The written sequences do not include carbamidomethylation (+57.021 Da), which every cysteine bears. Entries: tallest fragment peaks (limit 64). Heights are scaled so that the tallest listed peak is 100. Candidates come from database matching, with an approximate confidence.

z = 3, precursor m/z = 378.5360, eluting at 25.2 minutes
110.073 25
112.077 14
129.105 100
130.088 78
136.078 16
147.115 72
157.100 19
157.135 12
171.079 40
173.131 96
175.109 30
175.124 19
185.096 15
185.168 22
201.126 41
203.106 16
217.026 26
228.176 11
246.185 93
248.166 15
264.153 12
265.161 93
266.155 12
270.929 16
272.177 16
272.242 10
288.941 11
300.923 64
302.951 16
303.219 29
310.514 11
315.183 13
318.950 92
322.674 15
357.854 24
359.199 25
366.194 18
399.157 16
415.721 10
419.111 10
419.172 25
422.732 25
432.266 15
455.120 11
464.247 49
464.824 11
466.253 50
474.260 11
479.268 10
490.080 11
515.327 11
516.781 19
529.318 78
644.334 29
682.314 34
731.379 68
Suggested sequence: TTSLSDPEKR 0.99
Backbone bonds with an ion: 9 of 9 | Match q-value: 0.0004 | Observed mass: 1132.586 Da | Order not fixed by the main ion series: none
Fragment ions:
110.073 25 ?
112.077 14 ?
129.105 100 ?
130.088 78 ?
136.078 16 ?
147.115 72 ?
157.100 19 ?
157.135 12 ?
171.079 40 ?
173.131 96 ?
175.109 30 a(2)
175.124 19 y(1)
185.096 15 b(2)-H2O
185.168 22 ?
201.126 41 ?
203.106 16 b(2)
217.026 26 ?
228.176 11 ?
246.185 93 ?
248.166 15 ?
264.153 12 ?
265.161 93 y(4)^2
266.155 12 ?
270.929 16 ?
272.177 16 ?
272.242 10 ?
288.941 11 ?
300.923 64 ?
302.951 16 ?
303.219 29 y(2)
310.514 11 ?
315.183 13 ?
318.950 92 ?
322.674 15 y(5)^2
357.854 24 ?
359.199 25 ?
366.194 18 y(6)^2
399.157 16 ?
415.721 10 ?
419.111 10 ?
419.172 25 ?
422.732 25 y(7)^2
432.266 15 y(3)
455.120 11 ?
464.247 49 ?
464.824 11 ?
466.253 50 y(8)^2
474.260 11 ?
479.268 10 ?
490.080 11 ?
515.327 11 ?
516.781 19 y(9)^2
529.318 78 y(4)
644.334 29 ?
682.314 34 ?
731.379 68 y(6)

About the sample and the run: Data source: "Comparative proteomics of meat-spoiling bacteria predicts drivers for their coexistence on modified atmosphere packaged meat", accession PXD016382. The peptides come from proteins digested with trypsin. Fragment spectra were generated by HCD and measured on Q Exactive HF-X.